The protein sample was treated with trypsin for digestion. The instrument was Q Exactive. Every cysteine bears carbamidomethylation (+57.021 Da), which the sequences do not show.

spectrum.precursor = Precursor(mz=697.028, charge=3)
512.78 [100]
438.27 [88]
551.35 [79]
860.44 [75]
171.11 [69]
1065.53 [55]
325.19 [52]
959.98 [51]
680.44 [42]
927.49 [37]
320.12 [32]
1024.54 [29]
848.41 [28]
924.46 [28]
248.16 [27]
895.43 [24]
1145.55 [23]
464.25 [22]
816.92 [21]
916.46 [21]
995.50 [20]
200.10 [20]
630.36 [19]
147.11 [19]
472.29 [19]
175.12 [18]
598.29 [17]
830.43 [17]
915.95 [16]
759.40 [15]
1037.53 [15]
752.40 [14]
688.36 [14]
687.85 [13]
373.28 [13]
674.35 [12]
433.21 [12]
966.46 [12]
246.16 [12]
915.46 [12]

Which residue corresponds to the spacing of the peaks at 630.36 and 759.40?
The peaks are 129.04 apart, matching glutamate (E) with residue mass 129.04.

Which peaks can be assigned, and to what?
175.12: y1
472.29: y4
630.36: y6
759.40: y7
830.43: y8
927.49: y9
464.25: y9 2+
1024.54: y10
512.78: y10 2+
674.35: y13 2+
752.40: y14 2+
816.92: y15 2+
860.44: y16 2+
924.46: y17 2+
959.98: y18 2+
995.50: y19 2+
171.11: b2
1065.53: b10
915.46: y17-H2O 2+
915.95: y17-NH3 2+
1145.55: b11-NH3
1037.53: a10
200.10: int(AQ)
916.46: y17-NH3 2+ iso1

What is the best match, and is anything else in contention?
VAAQSERPPEPPAESAPTVR
Est. probability: 0.99

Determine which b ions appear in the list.
b2 and b10.

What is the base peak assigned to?
m/z 512.78 is assigned as y10 2+, that is, the last 10 residues (PPAESAPTVR), charge 2+.

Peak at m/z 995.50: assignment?
Identity of m/z 995.50: y19 2+ - the last 19 residues (AAQSERPPEPPAESAPTVR), charge 2+.

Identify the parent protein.
DNA repair protein (MXAN_3572, Q1D6G1), residues 1731 to 1750.